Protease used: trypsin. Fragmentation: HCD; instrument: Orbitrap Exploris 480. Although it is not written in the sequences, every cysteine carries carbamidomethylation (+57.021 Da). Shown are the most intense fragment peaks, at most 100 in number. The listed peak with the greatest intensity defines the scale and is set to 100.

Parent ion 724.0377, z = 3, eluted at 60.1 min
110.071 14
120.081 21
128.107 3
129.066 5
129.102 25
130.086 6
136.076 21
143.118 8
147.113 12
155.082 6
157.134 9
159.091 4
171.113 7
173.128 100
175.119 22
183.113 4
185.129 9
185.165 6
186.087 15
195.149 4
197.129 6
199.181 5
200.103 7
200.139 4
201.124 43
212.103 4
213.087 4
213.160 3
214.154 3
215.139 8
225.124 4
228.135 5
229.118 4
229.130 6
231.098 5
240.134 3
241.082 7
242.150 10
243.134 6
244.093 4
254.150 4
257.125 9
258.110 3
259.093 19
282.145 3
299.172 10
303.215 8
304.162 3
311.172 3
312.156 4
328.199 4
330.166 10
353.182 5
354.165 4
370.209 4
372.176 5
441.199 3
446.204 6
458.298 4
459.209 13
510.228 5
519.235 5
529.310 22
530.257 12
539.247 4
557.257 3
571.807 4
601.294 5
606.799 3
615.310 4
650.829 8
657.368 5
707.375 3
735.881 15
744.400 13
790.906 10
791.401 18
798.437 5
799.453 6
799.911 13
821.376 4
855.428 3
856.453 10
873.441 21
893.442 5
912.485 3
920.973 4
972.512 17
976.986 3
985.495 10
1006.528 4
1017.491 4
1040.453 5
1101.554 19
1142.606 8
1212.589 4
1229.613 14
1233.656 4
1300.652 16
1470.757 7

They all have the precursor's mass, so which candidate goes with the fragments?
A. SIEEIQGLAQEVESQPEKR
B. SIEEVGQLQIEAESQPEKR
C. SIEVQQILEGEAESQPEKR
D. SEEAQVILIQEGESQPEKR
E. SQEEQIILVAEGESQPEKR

Answer: A (SIEEIQGLAQEVESQPEKR). In terms of matched b and y ions, the counts are 22 for A, 13 for B, 11 for C, 10 for D and 9 for E.

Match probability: 0.99
Peak annotations:
| m/z | ion |
|---|---|
| 173.13 | a2 |
| 201.12 | b2 |
| 529.31 | y4 |
| 175.12 | y1 |
| 873.44 | y7 |
| 1101.55 | y9 |
| 259.09 | int. EE |
| 791.40 | y14-NH3++ |
| 972.51 | y8 |
| 1300.65 | y11 |
| 735.88 | y13++ |
| 186.09 | int. QG |
| 1229.61 | y10 |
| 744.40 | y6 |
| 799.91 | y14++ |
| 459.21 | b4 |
| 242.15 | int. IQ |
| 856.45 | y15++ |
| 330.17 | b3 |
| 299.17 | int. IQG |
| 985.50 | y17++ |
| 790.91 | y14-H2O++ |
| 185.13 | int. LA |
| 157.13 | int. LA-CO |
| 303.22 | y2 |
| 650.83 | y11++ |
| 143.12 | int. GL-CO |
| 215.14 | int. IE-CO |
| 1470.76 | y13 |
| 171.11 | int. GL |
| 200.10 | int. AQ |
| 241.08 | int. EE-H2O |
| 243.13 | int. IE |
| 657.37 | y5 |
| 231.10 | int. EE-CO |
| 372.18 | int. IEE |
| 370.21 | int. QGLA |
| 920.97 | y16++ |
| 229.12 | int. EV |
| 1212.59 | y10-NH3 |
| 354.17 | int. IEE-H2O |
| 183.11 | b2-H2O |
| 312.16 | b3-H2O |
| 225.12 | int. IE-H2O |
| 615.31 | y10++ |
| 976.99 | y17-NH3++ |
| 441.20 | b4-H2O |
| 606.80 | y10-NH3++ |
| 258.11 | int. QE |
| 707.38 | y12++ |
| 214.15 | int. IQ-CO |
| 855.43 | y7-H2O |